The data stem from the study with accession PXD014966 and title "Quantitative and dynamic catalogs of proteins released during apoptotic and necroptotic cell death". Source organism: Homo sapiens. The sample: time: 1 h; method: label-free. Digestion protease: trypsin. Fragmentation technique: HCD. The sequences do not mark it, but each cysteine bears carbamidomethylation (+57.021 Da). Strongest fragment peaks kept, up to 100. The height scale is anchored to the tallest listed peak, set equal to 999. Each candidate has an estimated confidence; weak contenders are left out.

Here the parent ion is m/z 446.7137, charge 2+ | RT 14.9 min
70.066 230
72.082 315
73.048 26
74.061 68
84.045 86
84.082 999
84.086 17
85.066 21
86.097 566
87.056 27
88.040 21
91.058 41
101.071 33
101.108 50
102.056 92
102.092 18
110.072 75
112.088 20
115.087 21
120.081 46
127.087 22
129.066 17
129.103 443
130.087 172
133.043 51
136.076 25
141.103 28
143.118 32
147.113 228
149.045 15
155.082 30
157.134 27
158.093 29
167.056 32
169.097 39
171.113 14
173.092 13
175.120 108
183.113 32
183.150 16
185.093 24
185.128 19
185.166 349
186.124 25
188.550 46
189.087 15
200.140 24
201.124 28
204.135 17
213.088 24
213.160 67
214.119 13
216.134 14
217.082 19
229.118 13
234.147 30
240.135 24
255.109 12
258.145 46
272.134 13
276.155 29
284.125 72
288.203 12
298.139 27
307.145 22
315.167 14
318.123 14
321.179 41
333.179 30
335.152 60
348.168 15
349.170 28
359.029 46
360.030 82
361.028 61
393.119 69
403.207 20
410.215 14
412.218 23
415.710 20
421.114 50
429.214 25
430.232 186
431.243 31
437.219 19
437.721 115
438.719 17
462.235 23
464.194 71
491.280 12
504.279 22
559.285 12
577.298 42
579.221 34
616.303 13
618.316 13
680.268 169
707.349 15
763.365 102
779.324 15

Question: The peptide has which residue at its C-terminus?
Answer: Arginine, R.

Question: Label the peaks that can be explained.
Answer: y1 +R (175.120); y2 +C (335.152); y3 +E (464.194); y4 +D (579.221); y5 +T (680.268); b2 +LV (213.160); y1-NH3 (158.093); y2-NH3 (318.123); a2 (185.166); imm. V (72.082); imm. T (74.061); imm. E-H2O (84.045); imm. L/I (86.097); imm. D (88.040); imm. E (102.056); imm. R-NH3 (112.088); imm. C(cam) (133.043)

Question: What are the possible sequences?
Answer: LVTDECR (99%)
Likely interfering peptide: KGEFPGEK (2+), giving y1 (147.113); b2 (186.124); y2 (276.155); b3 (315.167); y3 (333.179); y4 (430.232); b4 (462.235); b5 (559.285); y5 (577.298); y7 (763.365)